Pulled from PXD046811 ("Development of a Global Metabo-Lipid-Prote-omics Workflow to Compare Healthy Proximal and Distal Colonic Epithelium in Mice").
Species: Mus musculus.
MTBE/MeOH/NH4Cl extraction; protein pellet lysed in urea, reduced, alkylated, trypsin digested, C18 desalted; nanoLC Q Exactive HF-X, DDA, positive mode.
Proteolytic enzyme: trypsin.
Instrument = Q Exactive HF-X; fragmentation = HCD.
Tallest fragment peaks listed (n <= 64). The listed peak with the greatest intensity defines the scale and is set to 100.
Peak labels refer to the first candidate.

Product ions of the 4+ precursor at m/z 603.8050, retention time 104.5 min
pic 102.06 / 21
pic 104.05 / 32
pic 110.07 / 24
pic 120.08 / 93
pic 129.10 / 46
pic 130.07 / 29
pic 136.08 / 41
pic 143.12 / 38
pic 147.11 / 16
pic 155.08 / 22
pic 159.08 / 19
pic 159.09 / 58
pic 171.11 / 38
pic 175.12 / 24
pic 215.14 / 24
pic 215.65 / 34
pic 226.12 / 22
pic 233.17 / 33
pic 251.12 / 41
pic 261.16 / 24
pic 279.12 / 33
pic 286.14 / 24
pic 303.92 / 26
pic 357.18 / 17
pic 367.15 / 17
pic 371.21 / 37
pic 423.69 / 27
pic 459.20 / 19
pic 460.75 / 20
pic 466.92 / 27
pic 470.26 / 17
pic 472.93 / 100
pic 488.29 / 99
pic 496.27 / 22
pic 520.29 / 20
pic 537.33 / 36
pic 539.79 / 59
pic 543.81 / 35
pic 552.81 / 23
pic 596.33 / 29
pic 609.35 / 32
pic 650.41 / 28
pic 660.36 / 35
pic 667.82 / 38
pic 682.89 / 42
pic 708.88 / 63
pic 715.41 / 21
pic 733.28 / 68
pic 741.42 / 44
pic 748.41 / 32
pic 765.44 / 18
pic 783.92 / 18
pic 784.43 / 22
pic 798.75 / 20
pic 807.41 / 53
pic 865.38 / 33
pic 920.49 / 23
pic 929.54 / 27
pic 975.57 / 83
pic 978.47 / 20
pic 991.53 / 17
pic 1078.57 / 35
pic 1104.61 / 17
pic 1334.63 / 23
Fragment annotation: [(102.06, "Imm-E"), (104.05, "Imm-M"), (110.07, "Imm-H"), (120.08, "Imm-F"), (175.12, "y1"), (488.29, "y8^2"), (537.33, "y4"), (543.81, "y9-H2O^2"), (552.81, "y9^2"), (609.35, "y10^2"), (650.41, "y5"), (682.89, "y11^2"), (733.28, "b7"), (748.41, "y12^2"), (765.44, "y6"), (783.92, "y13^2"), (784.43, "y13^2 iso1"), (975.57, "y8"), (1104.61, "y9")]
Best candidate: C[Carbamidomethyl]TSSPAEIAMFLEPLDLPHKR
Posterior probability: 99%
Modified residues: carbamidomethylation on C1
Formula: C106H170N28O32S2
Error: -2.8 ppm